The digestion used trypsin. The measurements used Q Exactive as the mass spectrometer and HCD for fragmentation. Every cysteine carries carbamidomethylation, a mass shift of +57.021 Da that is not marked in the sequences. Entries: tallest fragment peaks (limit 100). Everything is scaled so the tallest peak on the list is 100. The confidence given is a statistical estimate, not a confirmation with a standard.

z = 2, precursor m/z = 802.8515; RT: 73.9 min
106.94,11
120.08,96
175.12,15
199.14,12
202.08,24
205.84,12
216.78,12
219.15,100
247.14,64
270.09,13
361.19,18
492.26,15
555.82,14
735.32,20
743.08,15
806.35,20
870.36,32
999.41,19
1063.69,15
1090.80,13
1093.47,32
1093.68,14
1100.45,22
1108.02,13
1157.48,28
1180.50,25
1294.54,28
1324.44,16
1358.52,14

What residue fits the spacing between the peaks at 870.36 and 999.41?
Between the peaks lies a gap of 129.05, matching glutamate (E), for which the residue mass is 129.04.

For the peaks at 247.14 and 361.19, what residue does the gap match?
The step is 114.05; asparagine (N) has residue mass 114.04 and matches it.

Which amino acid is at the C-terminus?
Arginine (R).

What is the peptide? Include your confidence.
FVNSGTEACM[Oxidation]GM[Oxidation]LR
Match probability: 99%

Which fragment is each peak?
219.15 (a2), 120.08 (Imm-F), 247.14 (b2), 1093.47 (y10-CH4SO), 870.36 (y7), 1294.54 (y12-CH4SO), 1157.48 (y10), 1180.50 (y11-CH4SO), 202.08 (int NS), 1100.45 (y9), 735.32 (b7), 806.35 (b8), 999.41 (y8), 361.19 (b3), 492.26 (y4), 175.12 (y1), 1358.52 (y12)

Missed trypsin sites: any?
The peptide contains none.

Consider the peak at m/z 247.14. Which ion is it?
m/z 247.14 is assigned as b2, that is, the first 2 residues (FV), charge 1+.

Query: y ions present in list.
y1, y4, y7, y8, y9, y10 and y12.

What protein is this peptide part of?
glutamate-1-semialdehyde 2,1-aminomutase (LOC112278364, A0A2K1IAM0), residues 171 to 184 (shared; other genes: 1).